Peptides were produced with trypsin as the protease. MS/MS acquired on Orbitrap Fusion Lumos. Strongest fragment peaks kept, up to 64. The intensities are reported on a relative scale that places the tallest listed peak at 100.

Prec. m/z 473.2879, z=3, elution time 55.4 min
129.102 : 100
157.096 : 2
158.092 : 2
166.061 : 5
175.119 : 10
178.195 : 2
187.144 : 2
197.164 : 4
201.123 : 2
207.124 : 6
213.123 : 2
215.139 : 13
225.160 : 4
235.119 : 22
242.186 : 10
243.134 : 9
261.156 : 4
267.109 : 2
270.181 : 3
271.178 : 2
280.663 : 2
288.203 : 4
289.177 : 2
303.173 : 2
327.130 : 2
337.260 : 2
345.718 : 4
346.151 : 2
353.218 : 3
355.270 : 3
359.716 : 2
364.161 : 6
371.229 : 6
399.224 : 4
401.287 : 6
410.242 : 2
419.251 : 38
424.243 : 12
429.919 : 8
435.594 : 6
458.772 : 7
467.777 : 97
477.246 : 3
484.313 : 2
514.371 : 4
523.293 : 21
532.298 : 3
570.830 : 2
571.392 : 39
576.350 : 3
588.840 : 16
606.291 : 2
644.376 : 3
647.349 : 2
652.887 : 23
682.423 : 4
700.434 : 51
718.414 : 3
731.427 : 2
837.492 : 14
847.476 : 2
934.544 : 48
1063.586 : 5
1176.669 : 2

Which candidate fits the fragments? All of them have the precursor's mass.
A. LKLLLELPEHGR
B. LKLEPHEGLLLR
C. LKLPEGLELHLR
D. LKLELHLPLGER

B, LKLEPHEGLLLR. Matched b and y ions stand at 8 for A, 19 for B, 11 for C and 11 for D.

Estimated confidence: confident
Ion assignments: y1-NH3 158.092, y1 175.119, int PH-CO 207.124, int LE-CO 215.139, b2-NH3 225.160, int PH 235.119, b2 242.186, int LE 243.134, int HE 267.109, y2-NH3 271.178, y2 288.203, b3-H2O 337.260, int EPH-H2O 346.151, int KLE-H2O 353.218, b3 355.270, b6++ 359.716, int EPH 364.161, int KLE 371.229, y3 401.287, y7-H2O++ 410.242, y7++ 419.251, y11+++ 435.594, y8-H2O++ 458.772, y8++ 467.777, int LEPH 477.246, b4 484.313, y4 514.371, y9-H2O++ 523.293, y9++ 532.298, y5 571.392, y10++ 588.840, y11-NH3++ 644.376, int PHEGLL 647.349, y11++ 652.887, y6-H2O 682.423, y6 700.434, y7 837.492, y8 934.544, y9 1063.586, y10 1176.669